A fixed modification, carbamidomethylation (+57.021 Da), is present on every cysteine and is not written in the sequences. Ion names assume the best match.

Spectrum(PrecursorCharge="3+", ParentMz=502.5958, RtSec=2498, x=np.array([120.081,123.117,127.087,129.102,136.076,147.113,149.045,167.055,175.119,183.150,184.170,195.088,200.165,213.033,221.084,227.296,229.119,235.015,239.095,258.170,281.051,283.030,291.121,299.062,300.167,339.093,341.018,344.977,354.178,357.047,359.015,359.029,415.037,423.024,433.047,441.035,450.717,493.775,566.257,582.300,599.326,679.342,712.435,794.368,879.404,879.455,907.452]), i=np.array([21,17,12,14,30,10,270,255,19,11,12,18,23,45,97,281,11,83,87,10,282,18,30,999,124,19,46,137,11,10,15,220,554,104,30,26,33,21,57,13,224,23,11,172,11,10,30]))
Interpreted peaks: y_1 (175.119), y_6 (599.326), y_6(2+) (300.167), b_2 (195.088), b_5 (566.257), b_6 (679.342), b_7 (794.368), b_8 (907.452), y_6-17 (582.300), a_8 (879.455)
Sequence: HGELELDIPGAQAR - probable
Elemental formula: C64H104N20O22
Calculated mass: 1504.7634 Da
Precursor error: +1.4 ppm
Explained intensity: 15%
Bond coverage: 6 of 13
Protein's organism: Homo sapiens
Neutral mass: 1504.766 Da
Residues whose order the peaks leave open: H1-G2, E3-E5, P9-A13

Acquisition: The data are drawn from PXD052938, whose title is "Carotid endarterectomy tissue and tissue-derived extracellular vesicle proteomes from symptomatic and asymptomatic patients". Biological source: Homo sapiens. The peptides come from proteins digested with trypsin. Measured on Orbitrap Exploris 480 (HCD).